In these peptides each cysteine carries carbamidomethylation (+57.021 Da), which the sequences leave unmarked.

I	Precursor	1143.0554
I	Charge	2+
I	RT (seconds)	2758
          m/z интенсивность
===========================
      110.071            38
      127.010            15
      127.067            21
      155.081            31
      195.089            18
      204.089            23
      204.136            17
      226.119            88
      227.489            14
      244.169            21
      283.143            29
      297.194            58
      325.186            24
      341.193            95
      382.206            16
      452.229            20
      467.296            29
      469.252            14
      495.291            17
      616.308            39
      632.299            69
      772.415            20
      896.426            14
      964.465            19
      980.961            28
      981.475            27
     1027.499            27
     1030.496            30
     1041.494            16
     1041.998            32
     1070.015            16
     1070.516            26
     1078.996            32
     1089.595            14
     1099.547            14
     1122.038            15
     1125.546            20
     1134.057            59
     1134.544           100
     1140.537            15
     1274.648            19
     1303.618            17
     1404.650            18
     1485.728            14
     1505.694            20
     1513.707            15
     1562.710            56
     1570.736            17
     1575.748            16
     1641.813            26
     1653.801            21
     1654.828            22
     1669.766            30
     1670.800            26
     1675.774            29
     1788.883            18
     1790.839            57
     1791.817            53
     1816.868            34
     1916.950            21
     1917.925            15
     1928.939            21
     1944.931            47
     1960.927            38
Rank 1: none found
Observed mass: 2284.096 Da

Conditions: The biological material was derived from Bos taurus. Conditions of this sample: strain: Holstein; material: rumen epithelium. Proteins were proteolysed with trypsin. How were the spectra acquired? On Q Exactive HF, using HCD.